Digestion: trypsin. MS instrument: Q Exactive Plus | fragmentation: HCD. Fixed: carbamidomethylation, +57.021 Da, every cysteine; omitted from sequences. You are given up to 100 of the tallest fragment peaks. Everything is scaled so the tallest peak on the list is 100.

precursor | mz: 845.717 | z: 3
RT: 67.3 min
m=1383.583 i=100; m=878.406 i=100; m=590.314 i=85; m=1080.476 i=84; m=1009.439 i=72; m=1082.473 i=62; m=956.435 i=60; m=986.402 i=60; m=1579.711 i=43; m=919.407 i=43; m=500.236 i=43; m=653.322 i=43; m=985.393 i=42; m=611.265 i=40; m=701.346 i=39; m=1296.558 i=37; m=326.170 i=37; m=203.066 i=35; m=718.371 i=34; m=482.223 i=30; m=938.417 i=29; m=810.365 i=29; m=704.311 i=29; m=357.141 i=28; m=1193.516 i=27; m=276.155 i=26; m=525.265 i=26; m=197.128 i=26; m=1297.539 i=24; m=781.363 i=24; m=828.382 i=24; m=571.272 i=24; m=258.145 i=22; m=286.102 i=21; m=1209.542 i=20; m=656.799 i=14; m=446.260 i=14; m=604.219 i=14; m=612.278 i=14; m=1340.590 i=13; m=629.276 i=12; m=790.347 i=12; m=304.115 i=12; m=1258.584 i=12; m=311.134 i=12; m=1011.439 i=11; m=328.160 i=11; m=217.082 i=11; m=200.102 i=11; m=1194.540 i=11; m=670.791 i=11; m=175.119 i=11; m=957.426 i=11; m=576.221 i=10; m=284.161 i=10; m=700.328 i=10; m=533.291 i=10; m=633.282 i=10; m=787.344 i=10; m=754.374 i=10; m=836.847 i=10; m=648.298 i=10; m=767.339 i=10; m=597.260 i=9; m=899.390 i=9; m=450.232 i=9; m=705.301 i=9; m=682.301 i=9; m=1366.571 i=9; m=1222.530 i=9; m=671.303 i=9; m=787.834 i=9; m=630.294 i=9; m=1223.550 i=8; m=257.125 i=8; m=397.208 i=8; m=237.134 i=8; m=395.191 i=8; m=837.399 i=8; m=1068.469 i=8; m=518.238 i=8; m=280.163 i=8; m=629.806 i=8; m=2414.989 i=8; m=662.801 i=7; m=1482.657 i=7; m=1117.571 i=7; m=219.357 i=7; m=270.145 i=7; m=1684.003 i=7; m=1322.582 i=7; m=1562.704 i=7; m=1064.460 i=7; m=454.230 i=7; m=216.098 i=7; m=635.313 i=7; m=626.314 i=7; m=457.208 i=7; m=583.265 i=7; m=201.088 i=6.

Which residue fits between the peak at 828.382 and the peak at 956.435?
The gap equals 128.053 and corresponds to glutamine (Q), which has a residue mass of 128.059.

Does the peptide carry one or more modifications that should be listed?
No, nothing to report.

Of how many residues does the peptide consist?
Its length is 24 residues.

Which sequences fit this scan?
SDTPVEAQQPVSSEAMCQGSGLEK (99%)

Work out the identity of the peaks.
197.128 [internal PV]; 200.102 [internal AQ]; 201.088 [internal EA]; 203.066 [b2]; 217.082 [internal DT]; 257.125 [internal QQ]; 258.145 [y2-H2O]; 276.155 [y2]; 284.161 [internal PVS]; 286.102 [b3-H2O]; 304.115 [b3]; 326.170 [internal PVE]; 328.160 [internal AQQ]; 397.208 [internal PVEA]; 446.260 [y4]; 482.223 [b5-H2O]; 500.236 [b5]; 525.265 [internal PVEAQ]; 533.291 [y5]; 571.272 [internal PVSSEA]; 590.314 [y6]; 611.265 [b6-H2O]; 629.276 [b6]; 653.322 [internal PVEAQQ]; 682.301 [b7-H2O]; 701.346 [y7-NH3]; 718.371 [y7]; 781.363 [y15-H2O(2+)]; 790.347 [y15(2+)]; 810.365 [b8-H2O]; 828.382 [b8]; 878.406 [y8]; 938.417 [b9-H2O]; 956.435 [b9]; 1009.439 [y9]; 1080.476 [y10]; 1209.542 [y11]; 1296.558 [y12]; 1366.571 [y13-NH3]; 1383.583 [y13]; 1482.657 [y14]; 1562.704 [y15-NH3]; 1579.711 [y15]

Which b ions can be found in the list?
b2, b3, b5, b6, b8 and b9.

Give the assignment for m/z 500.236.
m/z 500.236 is due to b5, that is, the first 5 residues (SDTPV), charge 1+.

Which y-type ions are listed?
y2, y4, y5, y6, y7, y8, y9, y10, y11, y12, y13, y14 and y15.

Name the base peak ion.
Ion: y13. m/z: 1383.583. Corresponds to the last 13 residues (SSEAMCQGSGLEK), charge 1+.